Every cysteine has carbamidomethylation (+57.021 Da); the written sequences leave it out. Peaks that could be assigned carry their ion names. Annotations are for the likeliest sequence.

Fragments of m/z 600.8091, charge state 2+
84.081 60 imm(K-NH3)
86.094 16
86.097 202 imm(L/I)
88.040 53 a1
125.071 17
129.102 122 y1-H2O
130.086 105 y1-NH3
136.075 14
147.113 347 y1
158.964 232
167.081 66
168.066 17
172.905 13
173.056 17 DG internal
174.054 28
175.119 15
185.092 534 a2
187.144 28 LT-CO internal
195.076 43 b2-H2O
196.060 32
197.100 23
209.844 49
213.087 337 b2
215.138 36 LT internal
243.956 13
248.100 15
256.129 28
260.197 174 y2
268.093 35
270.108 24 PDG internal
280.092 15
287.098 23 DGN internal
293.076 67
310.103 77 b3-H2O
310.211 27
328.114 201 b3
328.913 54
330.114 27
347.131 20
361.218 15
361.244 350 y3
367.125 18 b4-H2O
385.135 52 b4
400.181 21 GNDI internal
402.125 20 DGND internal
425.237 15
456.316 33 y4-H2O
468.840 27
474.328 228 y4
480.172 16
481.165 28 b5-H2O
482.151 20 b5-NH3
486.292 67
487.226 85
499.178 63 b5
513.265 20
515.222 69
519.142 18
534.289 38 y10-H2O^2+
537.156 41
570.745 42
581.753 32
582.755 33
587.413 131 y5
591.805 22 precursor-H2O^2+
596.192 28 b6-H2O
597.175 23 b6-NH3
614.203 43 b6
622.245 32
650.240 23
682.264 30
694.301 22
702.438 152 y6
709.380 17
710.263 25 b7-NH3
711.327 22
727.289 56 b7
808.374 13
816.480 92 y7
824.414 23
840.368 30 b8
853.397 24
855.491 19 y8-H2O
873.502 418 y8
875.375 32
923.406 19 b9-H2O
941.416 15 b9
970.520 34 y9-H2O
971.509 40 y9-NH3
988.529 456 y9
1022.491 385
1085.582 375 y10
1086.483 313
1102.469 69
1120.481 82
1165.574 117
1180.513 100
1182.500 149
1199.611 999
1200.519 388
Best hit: DPDGNDILTIK
Match probability: 99%
Precursor mass error: +0.2 ppm
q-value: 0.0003
Protein's organism: Candidatus Nitrosocaldus
Neutral mass: 1199.604 Da
Order not shown by the fragments: none

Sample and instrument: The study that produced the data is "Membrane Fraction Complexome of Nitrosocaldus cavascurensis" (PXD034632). This sample is of Candidatus Nitrosocaldus cavascurensis origin. Digestion was done with trypsin. Instrument for these spectra: Q Exactive HF. Peaks come from MaxQuant's processed lists, in which most multiply charged fragments are given as 1+.